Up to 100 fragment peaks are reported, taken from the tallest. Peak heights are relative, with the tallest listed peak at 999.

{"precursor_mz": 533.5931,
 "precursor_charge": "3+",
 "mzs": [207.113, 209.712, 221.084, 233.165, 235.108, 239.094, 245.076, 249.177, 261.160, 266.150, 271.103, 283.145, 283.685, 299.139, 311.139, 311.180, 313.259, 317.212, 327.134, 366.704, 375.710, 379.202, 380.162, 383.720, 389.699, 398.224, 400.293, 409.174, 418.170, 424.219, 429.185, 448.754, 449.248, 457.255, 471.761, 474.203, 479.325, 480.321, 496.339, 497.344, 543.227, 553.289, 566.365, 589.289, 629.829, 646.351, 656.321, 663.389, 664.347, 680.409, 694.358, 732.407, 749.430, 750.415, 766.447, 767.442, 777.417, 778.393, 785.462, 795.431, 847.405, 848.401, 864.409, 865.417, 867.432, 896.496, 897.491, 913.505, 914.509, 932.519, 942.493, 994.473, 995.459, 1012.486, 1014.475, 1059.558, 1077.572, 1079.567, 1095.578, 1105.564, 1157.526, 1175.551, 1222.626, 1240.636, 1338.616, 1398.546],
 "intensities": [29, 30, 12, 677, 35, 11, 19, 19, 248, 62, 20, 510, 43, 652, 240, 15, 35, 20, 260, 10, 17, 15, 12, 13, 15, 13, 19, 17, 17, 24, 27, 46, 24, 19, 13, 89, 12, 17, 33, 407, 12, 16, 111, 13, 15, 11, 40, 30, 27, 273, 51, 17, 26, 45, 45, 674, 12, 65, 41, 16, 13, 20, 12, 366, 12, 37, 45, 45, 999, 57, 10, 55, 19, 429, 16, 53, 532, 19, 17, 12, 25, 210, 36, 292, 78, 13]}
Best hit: IFYYFSNS[+79.9663]PSK[+4.0251]R[+6.0201]
Conf.: 99%
Modifications: phosphorylation on S8, a SILAC label on K11 and a heavy SILAC label on R12
Chemical formula: C66[13C]6H98[2H]4N17O22P
Calculated mass: 1597.7575 Da
Explained intensity: 86%
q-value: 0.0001
Precursor neutral mass: 1597.757 Da
Marked peaks:
mz,ion
313.259,y2 +K[+4.0251]R[+6.0201]
400.293,y3 +S
497.344,y4 +P
249.177,y4(2+)
664.347,y5 +S[+79.9663]
778.393,y6 +N
389.699,y6(2+)
865.417,y7 +S
1012.486,y8 +F
1175.551,y9 +Y
1338.616,y10 +Y
261.160,b2 +IF
424.219,b3 +Y
480.321,y4-NH3
566.365,y5-H3PO4
283.685,y5-H3PO4(2+)
680.409,y6-H3PO4
767.442,y7-H3PO4
847.405,y7-H2O
848.401,y7-NH3
914.509,y8-H3PO4
994.473,y8-H2O
995.459,y8-NH3
1077.572,y9-H3PO4
1240.636,y10-H3PO4
694.358,y11-H3PO4(2+)
233.165,a2
207.113,int(FS-CO)
235.108,int(FS)
283.145,int(FY-CO)
299.139,int(YY-CO)
311.139,int(FY)
317.212,int(PSK[+4.0251])
327.134,int(YY)
474.203,int(FYY)

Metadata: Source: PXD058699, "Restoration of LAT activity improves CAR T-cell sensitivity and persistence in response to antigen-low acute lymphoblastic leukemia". Source species: Homo sapiens. Cleaved with trypsin. Instrument | Q Exactive HF-X. The peak lists were processed by MaxQuant, which moves fragments of known charge to their 1+ m/z.